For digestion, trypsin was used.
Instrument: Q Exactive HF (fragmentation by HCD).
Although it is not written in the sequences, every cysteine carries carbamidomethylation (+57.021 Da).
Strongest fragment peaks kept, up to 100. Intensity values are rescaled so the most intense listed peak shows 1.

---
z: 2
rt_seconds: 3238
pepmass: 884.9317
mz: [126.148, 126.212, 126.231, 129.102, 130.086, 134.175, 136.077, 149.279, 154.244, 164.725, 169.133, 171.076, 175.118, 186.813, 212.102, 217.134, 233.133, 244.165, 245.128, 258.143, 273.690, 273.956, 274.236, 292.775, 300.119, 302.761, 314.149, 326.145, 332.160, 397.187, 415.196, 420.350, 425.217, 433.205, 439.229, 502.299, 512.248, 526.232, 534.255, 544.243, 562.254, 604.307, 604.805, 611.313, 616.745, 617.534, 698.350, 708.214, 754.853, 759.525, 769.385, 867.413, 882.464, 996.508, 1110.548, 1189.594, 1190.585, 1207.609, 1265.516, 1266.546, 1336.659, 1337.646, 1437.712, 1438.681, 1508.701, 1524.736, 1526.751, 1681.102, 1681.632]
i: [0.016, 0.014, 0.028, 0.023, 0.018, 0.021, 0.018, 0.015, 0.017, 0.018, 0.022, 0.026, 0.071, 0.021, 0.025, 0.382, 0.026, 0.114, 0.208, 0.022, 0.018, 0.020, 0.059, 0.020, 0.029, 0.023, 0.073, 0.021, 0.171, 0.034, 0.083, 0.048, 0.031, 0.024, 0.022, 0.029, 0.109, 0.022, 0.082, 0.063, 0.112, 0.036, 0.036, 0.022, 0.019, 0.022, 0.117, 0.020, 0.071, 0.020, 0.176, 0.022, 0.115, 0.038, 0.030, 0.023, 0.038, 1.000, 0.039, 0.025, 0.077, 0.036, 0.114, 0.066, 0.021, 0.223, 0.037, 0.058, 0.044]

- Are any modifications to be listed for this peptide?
  None.

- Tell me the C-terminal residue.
  R = arginine.

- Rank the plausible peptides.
  PFSTEPNNLASVSSYR
Reliability: almost certain

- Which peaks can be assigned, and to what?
  Imm-Y at 136.077 | y1 at 175.118 | int. PN at 212.102 | a2 at 217.134 | b2 at 245.128 | int. ASV at 258.143 | b3-H2O at 314.149 | int. PNN at 326.145 | b3 at 332.160 | b4-H2O at 415.196 | y3 at 425.217 | b4 at 433.205 | int. PNNL at 439.229 | y4 at 512.248 | a5 at 534.255 | b5-H2O at 544.243 | b5 at 562.254 | y11++ at 604.307 | y11++ 13C at 604.805 | y5 at 611.313 | y6 at 698.350 | y7 at 769.385 | y8 at 882.464 | y9 at 996.508 | y10 at 1110.548 | y11-H2O at 1189.594 | y11-NH3 at 1190.585 | y11 at 1207.609 | y12 at 1336.659 | y13 at 1437.712 | y14 at 1524.736

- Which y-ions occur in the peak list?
  y1, y3, y4, y5, y6, y7, y8, y9, y10, y11, y12, y13 and y14.